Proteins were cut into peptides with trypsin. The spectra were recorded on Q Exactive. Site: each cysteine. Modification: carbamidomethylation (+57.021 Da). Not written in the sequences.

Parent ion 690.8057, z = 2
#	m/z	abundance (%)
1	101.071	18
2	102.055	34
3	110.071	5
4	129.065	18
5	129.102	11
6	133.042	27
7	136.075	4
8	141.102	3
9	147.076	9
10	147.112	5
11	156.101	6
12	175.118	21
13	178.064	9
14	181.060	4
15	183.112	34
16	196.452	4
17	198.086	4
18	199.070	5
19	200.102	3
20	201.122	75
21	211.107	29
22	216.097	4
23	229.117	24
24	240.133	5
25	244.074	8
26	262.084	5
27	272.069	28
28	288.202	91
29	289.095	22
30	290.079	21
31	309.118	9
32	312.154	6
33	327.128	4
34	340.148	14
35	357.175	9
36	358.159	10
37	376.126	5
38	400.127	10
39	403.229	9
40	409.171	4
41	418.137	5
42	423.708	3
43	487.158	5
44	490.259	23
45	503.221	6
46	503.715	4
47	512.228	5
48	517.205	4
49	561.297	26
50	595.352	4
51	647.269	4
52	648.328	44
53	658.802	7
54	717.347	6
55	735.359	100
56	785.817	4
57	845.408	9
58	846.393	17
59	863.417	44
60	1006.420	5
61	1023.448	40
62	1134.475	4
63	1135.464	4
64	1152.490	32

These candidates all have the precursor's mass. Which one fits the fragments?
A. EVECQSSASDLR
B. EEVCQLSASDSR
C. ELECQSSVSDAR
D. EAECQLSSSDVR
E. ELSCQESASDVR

A (EVECQSSASDLR).

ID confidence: very strong
Fragment assignments:
mz,ion
101.07,Imm-Q
102.06,a1
133.04,Imm-C(cam)
175.12,y1
198.09,internal QS-H2O
201.12,a2
211.11,b2-H2O
216.10,internal QS
229.12,b2
262.08,internal EC-CO
272.07,internal EC-H2O
288.20,y2
289.10,internal CQ
290.08,internal EC
340.15,b3-H2O
358.16,b3
376.13,internal CQS
400.13,internal ECQ-H2O
403.23,y3
418.14,internal ECQ
490.26,y4
503.22,y9-H2O++
503.72,y9-NH3++
512.23,y9++
517.21,internal VECQ
561.30,y5
648.33,y6
717.35,y7-H2O
735.36,y7
845.41,y8-H2O
846.39,y8-NH3
863.42,y8
1006.42,y9-NH3
1023.45,y9
1134.48,y10-H2O
1135.46,y10-NH3
1152.49,y10